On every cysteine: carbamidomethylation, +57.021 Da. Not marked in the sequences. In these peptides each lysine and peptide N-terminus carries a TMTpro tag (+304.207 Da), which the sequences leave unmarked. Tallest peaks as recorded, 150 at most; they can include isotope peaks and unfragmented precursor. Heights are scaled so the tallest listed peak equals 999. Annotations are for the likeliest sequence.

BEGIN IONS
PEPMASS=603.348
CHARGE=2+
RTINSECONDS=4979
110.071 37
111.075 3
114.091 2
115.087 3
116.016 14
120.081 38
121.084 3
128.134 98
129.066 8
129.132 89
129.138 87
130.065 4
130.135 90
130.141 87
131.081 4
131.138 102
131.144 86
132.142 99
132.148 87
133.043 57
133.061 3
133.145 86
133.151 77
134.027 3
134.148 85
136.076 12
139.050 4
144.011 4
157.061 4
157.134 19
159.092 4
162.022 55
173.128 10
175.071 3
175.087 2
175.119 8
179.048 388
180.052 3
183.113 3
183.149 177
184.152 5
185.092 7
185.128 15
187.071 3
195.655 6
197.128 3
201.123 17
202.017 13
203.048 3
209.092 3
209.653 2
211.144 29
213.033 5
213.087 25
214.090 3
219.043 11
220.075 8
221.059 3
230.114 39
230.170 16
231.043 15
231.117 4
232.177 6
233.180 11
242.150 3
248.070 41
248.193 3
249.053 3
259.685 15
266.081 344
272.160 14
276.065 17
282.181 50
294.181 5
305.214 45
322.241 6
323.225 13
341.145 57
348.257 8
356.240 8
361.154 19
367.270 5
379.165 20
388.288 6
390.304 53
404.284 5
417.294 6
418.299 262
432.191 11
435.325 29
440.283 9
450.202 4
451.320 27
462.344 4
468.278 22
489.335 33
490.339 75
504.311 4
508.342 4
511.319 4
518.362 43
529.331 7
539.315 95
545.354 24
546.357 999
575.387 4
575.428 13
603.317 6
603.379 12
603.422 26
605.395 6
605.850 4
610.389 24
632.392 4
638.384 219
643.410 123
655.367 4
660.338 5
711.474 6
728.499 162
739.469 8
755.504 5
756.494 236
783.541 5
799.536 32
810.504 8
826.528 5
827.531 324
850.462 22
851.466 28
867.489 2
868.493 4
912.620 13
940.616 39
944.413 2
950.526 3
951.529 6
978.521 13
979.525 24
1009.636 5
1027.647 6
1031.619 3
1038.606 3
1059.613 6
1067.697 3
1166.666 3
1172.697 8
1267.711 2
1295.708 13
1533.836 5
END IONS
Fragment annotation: 546.357: b2, 179.048: y1, 266.081: y2, 827.531: b5, 418.299: b1, 756.494: b4, 183.149: int(PI-CO), 728.499: a4, 643.410: b3, 131.138: reporter, 132.142: reporter, 128.134: reporter, 130.135: reporter, 129.132: reporter, 129.138: reporter, 130.141: reporter, 132.148: reporter, 133.145: reporter, 131.144: reporter, 134.148: reporter, 133.151: reporter, 133.043: C(cam) immonium, 390.304: a1, 282.181: int(PIA), 305.214: tag ion, 518.362: a2, 248.070: y2-H2O, 940.616: b6, 799.536: a5, 211.144: int(PI), 379.165: y3, 157.134: int(IA-CO), 361.154: y3-H2O, 201.123: int(LS), 185.128: int(IA), 272.160: int(ALS), 912.620: a6, 432.191: y4-H2O, 173.128: int(LS-CO), 739.469: b4-NH3, 810.504: b5-NH3, 529.331: b2-NH3, 1027.647: b7, 184.152: int(PI-CO)+i, 660.338: y6, 1009.636: b7-H2O, 450.202: y4, 180.052: y1+i, 183.113: int(LS-H2O)
Interpretation: LQPIALSC
Confidence in the match: 99%
Runners-up: nothing close
PTMs: only the fixed ones
Monoisotopic mass: 1204.6810 Da
Backbone bonds with an ion: 7 of 7
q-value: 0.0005
Order not fixed by the main ion series: none

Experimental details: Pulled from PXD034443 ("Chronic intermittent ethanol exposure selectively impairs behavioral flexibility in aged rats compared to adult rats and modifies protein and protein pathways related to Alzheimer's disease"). The sample comes from Rattus norvegicus. Experimental condition: material: hippocampus; time: aged (70 weeks old at start); tmt mix: ethanol gavage and water gavage rats; fraction: 10. The proteins had been digested by trypsin. Instrument of acquisition: Q Exactive HF.